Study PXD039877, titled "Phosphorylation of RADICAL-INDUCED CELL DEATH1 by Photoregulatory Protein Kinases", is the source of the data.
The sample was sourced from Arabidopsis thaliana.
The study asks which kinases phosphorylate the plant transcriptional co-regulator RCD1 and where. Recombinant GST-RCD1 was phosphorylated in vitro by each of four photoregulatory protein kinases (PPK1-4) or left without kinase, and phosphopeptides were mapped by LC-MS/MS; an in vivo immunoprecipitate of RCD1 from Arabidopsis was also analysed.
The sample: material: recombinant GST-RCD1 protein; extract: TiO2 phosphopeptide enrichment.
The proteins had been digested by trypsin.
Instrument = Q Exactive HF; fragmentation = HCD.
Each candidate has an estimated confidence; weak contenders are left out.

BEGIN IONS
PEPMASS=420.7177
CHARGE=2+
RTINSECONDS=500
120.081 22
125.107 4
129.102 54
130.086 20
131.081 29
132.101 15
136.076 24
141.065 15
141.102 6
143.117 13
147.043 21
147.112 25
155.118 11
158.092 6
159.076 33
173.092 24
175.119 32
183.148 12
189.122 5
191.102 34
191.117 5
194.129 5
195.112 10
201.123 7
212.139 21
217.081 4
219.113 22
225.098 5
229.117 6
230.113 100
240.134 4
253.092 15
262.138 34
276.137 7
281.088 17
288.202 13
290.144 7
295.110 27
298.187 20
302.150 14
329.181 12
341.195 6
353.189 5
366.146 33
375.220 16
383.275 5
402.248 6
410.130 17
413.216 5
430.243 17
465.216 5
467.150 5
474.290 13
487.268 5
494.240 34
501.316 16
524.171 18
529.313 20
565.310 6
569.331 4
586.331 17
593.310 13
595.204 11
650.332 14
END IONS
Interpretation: KM[Oxidation]FAVGTA
Posterior probability: 95%
Modifications: oxidation on M2
Calculated mass: 839.4211 Da
Bonds covered: 4 of 7
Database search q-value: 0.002
Measured neutral mass: 839.421 Da
Specificity: one end was not made by the enzyme
Peak assignments: 191.10 y2, 276.14 b2, 494.24 b4, 593.31 b5, 650.33 b6, 173.09 y2-H2O, 230.11 y3-H2O, 329.18 y4-H2O, 212.14 b2-CH4SO, 430.24 b4-CH4SO, 529.31 b5-CH4SO, 586.33 b6-CH4SO, 366.15 internal M[Oxidation]FA, 465.22 internal M[Oxidation]FAV, 120.08 imm. F